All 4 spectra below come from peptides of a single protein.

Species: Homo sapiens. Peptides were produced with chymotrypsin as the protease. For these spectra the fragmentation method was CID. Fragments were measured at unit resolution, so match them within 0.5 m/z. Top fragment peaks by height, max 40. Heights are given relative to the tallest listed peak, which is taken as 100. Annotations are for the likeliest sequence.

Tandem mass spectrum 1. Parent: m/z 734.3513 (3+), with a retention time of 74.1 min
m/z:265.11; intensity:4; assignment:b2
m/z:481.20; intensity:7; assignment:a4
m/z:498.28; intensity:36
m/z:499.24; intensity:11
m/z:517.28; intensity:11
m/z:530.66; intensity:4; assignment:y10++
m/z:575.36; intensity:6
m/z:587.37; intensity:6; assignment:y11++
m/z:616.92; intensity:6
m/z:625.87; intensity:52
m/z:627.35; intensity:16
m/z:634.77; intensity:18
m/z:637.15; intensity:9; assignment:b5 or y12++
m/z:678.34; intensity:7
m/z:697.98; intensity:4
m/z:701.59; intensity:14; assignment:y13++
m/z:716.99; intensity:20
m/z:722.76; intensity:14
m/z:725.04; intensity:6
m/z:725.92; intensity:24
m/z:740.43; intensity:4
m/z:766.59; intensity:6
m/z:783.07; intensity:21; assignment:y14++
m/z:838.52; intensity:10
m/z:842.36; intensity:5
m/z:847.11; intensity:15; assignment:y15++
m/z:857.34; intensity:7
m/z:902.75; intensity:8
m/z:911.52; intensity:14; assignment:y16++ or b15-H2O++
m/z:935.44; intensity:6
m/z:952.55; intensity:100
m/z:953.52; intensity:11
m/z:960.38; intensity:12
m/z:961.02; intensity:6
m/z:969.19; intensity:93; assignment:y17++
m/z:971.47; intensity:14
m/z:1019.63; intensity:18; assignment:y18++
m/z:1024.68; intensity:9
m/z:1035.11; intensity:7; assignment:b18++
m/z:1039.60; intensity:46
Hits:
  YTDEQYEVIERVDKATGAN - confident

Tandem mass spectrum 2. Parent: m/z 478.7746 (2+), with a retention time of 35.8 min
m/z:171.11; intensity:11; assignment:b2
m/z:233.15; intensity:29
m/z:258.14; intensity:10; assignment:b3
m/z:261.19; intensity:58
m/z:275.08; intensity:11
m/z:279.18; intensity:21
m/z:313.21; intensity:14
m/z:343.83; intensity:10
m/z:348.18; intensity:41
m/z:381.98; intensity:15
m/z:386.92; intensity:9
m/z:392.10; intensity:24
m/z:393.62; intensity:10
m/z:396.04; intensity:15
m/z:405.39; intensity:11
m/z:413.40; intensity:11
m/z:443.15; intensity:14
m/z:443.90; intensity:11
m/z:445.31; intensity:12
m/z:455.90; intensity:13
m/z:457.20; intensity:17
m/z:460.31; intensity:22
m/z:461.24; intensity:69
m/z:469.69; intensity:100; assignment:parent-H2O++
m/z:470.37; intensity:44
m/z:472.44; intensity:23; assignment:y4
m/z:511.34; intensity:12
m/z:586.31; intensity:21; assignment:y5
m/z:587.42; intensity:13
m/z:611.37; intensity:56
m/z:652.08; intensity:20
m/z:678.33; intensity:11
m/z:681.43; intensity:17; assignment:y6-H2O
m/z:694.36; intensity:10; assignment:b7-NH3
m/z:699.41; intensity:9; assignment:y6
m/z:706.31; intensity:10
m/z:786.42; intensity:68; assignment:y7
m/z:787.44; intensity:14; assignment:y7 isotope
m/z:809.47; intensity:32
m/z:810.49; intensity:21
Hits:
  GISLNPEVK - confident

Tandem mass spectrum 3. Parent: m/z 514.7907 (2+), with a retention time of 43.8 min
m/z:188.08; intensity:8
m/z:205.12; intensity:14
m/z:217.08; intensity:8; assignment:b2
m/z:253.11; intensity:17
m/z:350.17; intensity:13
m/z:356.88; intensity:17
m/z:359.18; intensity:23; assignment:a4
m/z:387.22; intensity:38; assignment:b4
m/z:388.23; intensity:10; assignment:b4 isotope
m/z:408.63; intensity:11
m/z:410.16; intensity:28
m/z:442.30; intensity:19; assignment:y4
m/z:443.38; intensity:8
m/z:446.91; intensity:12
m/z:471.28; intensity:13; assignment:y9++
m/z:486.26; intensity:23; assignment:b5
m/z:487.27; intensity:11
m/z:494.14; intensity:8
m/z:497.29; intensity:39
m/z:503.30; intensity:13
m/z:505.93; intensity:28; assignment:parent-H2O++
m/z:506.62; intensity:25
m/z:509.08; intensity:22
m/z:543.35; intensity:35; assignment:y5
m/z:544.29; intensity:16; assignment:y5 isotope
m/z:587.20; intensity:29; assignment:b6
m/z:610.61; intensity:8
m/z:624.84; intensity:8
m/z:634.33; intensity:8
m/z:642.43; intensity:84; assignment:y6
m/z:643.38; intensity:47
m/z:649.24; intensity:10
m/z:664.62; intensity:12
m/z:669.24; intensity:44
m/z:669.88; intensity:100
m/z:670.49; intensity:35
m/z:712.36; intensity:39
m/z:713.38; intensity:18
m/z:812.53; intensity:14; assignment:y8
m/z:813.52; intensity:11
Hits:
  SEGIVTPRGL - confident

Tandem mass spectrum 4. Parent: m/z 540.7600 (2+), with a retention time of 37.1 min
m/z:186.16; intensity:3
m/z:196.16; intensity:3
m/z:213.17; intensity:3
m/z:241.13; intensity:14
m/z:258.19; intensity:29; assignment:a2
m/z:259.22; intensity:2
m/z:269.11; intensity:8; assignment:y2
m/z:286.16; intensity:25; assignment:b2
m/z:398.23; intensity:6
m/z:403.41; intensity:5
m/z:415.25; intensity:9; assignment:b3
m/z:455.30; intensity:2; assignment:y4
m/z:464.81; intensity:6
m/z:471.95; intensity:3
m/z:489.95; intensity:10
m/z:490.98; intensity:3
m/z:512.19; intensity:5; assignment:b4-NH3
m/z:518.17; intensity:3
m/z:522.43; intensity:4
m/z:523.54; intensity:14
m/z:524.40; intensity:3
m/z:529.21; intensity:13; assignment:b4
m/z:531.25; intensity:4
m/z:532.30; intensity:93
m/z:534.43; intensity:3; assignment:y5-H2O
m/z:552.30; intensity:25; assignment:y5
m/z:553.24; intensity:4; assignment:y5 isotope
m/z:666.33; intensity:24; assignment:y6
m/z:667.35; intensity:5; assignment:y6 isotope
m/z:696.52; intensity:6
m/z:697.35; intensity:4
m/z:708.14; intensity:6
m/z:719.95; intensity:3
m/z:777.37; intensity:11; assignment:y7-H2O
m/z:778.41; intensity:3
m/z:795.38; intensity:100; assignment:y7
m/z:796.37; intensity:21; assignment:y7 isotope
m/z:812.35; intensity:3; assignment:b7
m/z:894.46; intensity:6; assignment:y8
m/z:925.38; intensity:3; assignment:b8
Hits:
  WVENPGEIH - confident

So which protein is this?
Low-density lipoprotein receptor-related protein 2 (LRP2, P98164).